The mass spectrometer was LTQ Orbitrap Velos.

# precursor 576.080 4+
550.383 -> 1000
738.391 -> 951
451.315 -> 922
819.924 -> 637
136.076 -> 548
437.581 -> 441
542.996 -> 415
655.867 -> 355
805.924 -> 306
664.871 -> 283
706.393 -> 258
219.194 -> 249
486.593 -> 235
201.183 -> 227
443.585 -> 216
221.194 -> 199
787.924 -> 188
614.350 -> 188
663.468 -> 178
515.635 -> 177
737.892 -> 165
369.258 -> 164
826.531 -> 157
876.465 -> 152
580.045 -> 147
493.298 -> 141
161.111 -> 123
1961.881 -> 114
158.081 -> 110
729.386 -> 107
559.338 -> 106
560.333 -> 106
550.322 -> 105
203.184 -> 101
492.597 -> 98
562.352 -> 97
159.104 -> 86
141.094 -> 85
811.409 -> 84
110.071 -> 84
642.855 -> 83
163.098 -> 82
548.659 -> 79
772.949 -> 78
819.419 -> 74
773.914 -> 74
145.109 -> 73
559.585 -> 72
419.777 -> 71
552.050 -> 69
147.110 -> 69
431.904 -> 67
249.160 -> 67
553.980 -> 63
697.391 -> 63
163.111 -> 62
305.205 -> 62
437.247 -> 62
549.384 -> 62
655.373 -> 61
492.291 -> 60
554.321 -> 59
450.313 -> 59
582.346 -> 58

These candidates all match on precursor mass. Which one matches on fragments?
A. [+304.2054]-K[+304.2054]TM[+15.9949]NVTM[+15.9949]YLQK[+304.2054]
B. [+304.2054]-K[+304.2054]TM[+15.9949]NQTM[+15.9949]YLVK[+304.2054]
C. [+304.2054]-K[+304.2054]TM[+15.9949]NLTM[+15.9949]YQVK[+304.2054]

Best fit: B
The b and y ion matches total 5 for A, 13 for B and 7 for C.

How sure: 99%
Fragment ions: y2 = 550.383, b7^2+ = 738.391, y1 = 451.315, b8^2+ = 819.924, immonium Y = 136.076, b6-H2O^2+ = 655.867, b6^2+ = 664.871, b5^2+ = 614.350, y3 = 663.468, b1^2+ = 369.258, y4 = 826.531, b9^2+ = 876.465, b3^2+ = 493.298, b7-H2O^2+ = 729.386, b4^2+ = 550.322, b8-NH3^2+ = 811.409, b2^2+ = 419.777